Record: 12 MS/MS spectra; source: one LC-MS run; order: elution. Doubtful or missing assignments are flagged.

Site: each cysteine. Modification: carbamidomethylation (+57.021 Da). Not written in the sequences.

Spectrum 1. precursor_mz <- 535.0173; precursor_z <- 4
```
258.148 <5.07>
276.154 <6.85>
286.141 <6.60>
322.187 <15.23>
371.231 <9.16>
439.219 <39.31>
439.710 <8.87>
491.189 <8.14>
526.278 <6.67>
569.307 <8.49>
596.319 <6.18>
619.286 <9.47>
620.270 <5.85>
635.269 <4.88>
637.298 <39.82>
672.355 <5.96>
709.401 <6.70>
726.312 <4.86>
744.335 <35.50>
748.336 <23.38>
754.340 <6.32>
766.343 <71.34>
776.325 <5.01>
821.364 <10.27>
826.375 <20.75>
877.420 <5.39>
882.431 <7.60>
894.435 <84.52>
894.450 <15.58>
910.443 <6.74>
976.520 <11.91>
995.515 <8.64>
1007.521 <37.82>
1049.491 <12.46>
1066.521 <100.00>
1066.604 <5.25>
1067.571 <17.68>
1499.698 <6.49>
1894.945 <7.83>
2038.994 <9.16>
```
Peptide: IELM(+15.99)APTKETPSMTMALEK [very low, 25%] or IELMAPTKETPSM(+15.99)TMALEK [very low, 15%] or IELMAPTKETPSMTM(+15.99)ALEK [very low, 15%]
Observed mass: 2136.040 Da
Peak labels under the best match: 258.148 is y2-H2O, 276.154 is y2, 371.231 is y3-H2O, 619.286 is y11^2, 882.431 is y16-H2O^2, 910.443 is y8, 1894.945 is y17

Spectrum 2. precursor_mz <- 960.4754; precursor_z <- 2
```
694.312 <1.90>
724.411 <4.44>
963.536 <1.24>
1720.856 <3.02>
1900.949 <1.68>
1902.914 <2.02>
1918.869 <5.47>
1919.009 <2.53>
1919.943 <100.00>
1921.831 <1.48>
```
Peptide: AQHELDEMNKPGAVQPR [low, 60%]
Observed mass: 1918.936 Da
Peak labels: 694.312 is b6, 724.411 is y7, 1720.856 is y15, 1919.943 is precursor

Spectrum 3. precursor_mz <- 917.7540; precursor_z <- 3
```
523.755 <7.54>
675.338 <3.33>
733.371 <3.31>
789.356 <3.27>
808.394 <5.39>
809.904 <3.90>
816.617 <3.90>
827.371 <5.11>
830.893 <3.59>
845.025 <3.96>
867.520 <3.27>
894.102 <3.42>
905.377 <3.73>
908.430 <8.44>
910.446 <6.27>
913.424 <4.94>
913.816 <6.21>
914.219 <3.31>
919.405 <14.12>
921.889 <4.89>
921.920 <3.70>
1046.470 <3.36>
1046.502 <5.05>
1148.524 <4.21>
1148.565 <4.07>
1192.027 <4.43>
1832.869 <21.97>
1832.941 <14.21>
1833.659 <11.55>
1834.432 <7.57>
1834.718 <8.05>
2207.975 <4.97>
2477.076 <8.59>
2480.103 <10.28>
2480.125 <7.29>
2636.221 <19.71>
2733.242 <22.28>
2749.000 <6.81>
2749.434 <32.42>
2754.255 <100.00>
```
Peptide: DGVGGASGSSKEQDETSIHTMSSEVQK [high, 90%]
Monoisotopic mass: 2750.2301 Da; Matched intensity: 15%; Observed mass: 2750.240 Da
Peak labels: 523.755 is y9^2, 808.394 is y7, 921.920 is b19^2, 1046.502 is y9, 2207.975 is y20, 2477.076 is b25, 2480.125 is y24, 2636.221 is y26

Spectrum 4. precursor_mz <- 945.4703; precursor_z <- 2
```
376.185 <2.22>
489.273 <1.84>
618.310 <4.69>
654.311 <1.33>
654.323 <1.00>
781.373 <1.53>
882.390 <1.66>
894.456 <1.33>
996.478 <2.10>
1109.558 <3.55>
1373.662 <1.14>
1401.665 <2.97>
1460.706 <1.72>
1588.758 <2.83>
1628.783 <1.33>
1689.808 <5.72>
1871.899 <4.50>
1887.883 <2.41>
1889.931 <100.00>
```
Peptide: TVTQSHDNILYEIDNK [very high, 99%]
Monoisotopic mass: 1888.9167 Da; Matched intensity: 92%; Observed mass: 1888.926 Da
Peak labels: 376.185 is y3, 489.273 is y4, 618.310 is y5, 654.323 is b6, 781.373 is y6, 894.456 is y7, 996.478 is b9, 1109.558 is b10, 1373.662 is y11, 1401.665 is b12, 1460.706 is y12, 1588.758 is y13, 1689.808 is y14, 1889.931 is precursor

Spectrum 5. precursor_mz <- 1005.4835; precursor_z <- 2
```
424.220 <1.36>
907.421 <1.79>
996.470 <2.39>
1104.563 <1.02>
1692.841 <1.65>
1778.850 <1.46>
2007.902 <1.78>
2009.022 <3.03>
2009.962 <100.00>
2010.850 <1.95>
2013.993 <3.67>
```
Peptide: ETSPVEFDKNYYINYK [low, 60%]
Observed mass: 2008.952 Da
Peak labels: 424.220 is y3, 996.470 is precursor-H2O^2, 1692.841 is y13, 2009.962 is precursor

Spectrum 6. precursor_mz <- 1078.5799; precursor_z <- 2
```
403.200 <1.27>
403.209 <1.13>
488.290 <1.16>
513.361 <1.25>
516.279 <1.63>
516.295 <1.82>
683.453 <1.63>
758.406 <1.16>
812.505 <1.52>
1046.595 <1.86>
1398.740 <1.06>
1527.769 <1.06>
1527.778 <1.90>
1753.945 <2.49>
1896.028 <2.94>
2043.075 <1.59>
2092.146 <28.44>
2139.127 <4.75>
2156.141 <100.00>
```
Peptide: IM(+15.99)AALLENNQTEEGIRLPK [high, 90%]
Monoisotopic mass: 2155.1307 Da; Matched intensity: 75%; Observed mass: 2155.145 Da
Peak labels: 403.200 is b4, 488.290 is a5, 516.279 is b5, 683.453 is y6, 758.406 is b7, 812.505 is y7, 1398.740 is y12, 1527.778 is y13, 1753.945 is y15, 1896.028 is y17, 2043.075 is y18, 2156.141 is precursor

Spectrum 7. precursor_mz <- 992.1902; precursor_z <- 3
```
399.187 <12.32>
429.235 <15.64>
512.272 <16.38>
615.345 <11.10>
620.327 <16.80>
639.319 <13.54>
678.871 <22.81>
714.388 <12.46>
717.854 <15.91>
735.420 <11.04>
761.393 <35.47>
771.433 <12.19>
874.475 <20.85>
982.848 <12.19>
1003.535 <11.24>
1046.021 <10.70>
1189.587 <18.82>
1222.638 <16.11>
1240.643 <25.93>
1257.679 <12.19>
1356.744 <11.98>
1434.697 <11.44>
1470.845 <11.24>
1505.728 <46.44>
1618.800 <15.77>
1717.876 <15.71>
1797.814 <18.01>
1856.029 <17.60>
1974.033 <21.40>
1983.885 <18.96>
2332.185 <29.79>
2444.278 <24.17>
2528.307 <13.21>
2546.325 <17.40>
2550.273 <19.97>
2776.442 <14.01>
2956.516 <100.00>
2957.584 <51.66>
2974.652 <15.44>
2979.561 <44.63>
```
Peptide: LSDITLNKDGSIVLAGTSGEELGKENWK [high, 90%]
Monoisotopic mass: 2973.5295 Da; Matched intensity: 46%; Observed mass: 2973.549 Da
Peak labels: 429.235 is b4, 512.272 is b5-H2O, 620.327 is b12-H2O^2, 678.871 is b13^2, 717.854 is y13^2, 735.420 is b14^2, 761.393 is y6, 874.475 is y7, 1003.535 is y8, 1189.587 is y10, 1240.643 is b12-NH3, 1257.679 is b12, 1356.744 is b13, 1434.697 is y13, 1505.728 is y14, 1618.800 is y15, 1717.876 is y16, 2332.185 is y22, 2528.307 is b25, 2546.325 is y24

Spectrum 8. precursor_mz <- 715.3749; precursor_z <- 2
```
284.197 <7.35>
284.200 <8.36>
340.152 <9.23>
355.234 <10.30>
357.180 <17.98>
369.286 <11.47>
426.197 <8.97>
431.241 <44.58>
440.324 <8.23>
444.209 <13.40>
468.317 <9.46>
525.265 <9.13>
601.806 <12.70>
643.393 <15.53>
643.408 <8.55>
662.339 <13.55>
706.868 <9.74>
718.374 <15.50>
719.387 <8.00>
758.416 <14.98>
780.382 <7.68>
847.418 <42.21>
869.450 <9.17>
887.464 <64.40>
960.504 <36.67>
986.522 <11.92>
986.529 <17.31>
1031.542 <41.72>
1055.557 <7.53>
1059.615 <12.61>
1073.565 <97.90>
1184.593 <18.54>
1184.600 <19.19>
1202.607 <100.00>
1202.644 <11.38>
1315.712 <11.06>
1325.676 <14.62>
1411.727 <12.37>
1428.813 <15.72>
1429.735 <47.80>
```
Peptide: NIESVEDLVHFK [very high, 99%]
Monoisotopic mass: 1428.7249 Da; Matched intensity: 59%; Observed mass: 1428.735 Da
Peak labels: 340.152 is b3-NH3, 357.180 is b3, 426.197 is b4-H2O, 431.241 is y3, 444.209 is b4, 525.265 is b5-H2O, 601.806 is y10^2, 643.393 is y5, 758.416 is y6, 869.450 is y7-H2O, 887.464 is y7, 986.529 is y8, 1055.557 is y9-H2O, 1073.565 is y9, 1184.593 is y10-H2O, 1202.607 is y10, 1429.735 is precursor

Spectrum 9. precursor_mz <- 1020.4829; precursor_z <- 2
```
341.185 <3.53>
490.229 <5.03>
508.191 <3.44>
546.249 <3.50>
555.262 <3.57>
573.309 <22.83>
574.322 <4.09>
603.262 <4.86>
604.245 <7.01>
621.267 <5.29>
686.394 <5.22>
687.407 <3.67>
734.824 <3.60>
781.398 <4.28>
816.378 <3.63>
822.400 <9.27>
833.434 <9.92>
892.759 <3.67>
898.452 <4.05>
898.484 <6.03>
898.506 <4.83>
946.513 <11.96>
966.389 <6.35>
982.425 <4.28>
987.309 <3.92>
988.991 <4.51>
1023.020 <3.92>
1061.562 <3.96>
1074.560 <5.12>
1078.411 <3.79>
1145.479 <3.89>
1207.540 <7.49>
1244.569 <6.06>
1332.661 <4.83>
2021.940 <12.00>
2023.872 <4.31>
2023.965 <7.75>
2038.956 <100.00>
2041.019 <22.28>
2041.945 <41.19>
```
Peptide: MDFNLSEEQLM(+15.99)IQQAAR [very high, 99%]
Monoisotopic mass: 2038.9452 Da; Matched intensity: 26%; Observed mass: 2038.951 Da
Peak labels: 490.229 is int(DFNL), 508.191 is b4, 573.309 is y5, 603.262 is b5-H2O, 604.245 is b5-NH3, 621.267 is b5, 686.394 is y6, 833.434 is y7, 946.513 is y8, 966.389 is b8, 1074.560 is y9, 1207.540 is b10, 1332.661 is y11

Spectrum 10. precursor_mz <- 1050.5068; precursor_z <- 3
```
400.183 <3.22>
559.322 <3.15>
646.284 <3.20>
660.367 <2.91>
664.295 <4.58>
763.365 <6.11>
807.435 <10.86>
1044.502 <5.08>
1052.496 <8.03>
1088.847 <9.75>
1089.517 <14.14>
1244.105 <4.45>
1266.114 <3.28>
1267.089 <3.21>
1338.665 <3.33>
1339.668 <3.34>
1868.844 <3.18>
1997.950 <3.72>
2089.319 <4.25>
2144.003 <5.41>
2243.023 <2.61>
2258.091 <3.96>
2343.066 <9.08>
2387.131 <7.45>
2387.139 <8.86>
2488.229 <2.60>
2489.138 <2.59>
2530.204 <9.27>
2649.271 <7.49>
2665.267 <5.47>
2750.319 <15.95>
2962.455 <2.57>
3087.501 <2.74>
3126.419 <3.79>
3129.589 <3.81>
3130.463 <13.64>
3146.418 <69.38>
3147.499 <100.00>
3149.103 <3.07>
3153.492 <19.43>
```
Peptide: GENVTYVEIFDDKATGESSSNVFTGDIVR [high, 90%]
Monoisotopic mass: 3148.4837 Da; Matched intensity: 23%; Observed mass: 3148.499 Da
Peak labels: 400.183 is b4, 559.322 is y5, 646.284 is b6-H2O, 660.367 is y6, 664.295 is b6, 763.365 is b7, 807.435 is y7, 1044.502 is precursor-H2O^3, 1868.844 is b17, 1997.950 is y19, 2258.091 is y21, 2343.066 is b22, 2387.139 is y22, 2649.271 is y24, 2750.319 is y25

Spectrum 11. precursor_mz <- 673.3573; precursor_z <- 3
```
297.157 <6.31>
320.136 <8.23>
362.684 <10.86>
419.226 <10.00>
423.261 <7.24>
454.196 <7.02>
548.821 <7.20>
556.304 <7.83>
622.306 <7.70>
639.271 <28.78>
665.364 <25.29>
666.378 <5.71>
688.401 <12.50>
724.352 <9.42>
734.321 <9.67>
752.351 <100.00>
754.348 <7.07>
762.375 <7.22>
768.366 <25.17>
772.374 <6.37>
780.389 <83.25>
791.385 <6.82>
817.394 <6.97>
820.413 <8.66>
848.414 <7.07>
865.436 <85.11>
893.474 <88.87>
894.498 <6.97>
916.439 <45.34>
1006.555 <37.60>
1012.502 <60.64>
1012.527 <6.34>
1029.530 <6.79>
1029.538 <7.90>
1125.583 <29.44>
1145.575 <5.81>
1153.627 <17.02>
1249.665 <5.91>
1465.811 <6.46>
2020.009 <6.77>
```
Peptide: CLNHNILFLIDNQLYK [very high, 99%]
Monoisotopic mass: 2017.0455 Da; Matched intensity: 71%; Observed mass: 2017.050 Da
Peak labels: 320.136 is b5^2, 423.261 is y3, 639.271 is b5, 665.364 is y5, 724.352 is a6, 752.351 is b6, 762.375 is y6-H2O, 780.389 is y6, 848.414 is b7-NH3, 865.436 is b7, 893.474 is y7, 1006.555 is y8, 1012.502 is b8, 1125.583 is b9, 1153.627 is y9

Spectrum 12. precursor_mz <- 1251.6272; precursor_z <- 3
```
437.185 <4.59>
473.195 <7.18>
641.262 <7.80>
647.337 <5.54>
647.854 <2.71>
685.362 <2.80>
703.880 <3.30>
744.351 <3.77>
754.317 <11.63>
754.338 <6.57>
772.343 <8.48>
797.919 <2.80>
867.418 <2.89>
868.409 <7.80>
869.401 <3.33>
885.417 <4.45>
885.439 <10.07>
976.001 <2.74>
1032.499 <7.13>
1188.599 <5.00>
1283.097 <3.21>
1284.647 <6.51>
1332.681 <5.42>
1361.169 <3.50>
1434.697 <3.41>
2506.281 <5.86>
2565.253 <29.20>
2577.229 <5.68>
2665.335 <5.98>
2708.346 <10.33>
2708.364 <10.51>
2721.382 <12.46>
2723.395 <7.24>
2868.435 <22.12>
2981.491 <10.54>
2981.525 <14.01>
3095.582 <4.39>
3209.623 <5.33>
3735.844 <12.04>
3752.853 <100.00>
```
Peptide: EAGNTADIIFGVGADEELGDSVSVLVIATGFSNDNKK [high, 90%]
Monoisotopic mass: 3751.8428 Da; Matched intensity: 70%; Observed mass: 3751.860 Da
Peak labels: 473.195 is b5, 641.262 is b7-H2O, 647.337 is y12^2, 703.880 is y13^2, 744.351 is a8, 754.338 is b8-H2O, 772.343 is b8, 867.418 is b9-H2O, 868.409 is b9-NH3, 885.439 is b9, 976.001 is y19^2, 1032.499 is b10, 1188.599 is b12, 1332.681 is y26^2, 1361.169 is y27^2, 1434.697 is y28^2, 2565.253 is y25, 2721.382 is y27, 2868.435 is y28, 2981.525 is y29, 3209.623 is y31, 3752.853 is precursor

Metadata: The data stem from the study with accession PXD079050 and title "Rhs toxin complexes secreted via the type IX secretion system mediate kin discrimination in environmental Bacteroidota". Organism: Chryseobacterium nematophagum. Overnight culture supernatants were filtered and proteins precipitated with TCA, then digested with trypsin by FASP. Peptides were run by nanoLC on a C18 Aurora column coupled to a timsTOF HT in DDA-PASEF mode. Sample conditions: material: culture supernatant (secreted proteins); time: overnight culture; extract: TCA precipitation. Digestion of the proteins employed trypsin. The peptides were measured on timsTOF HT.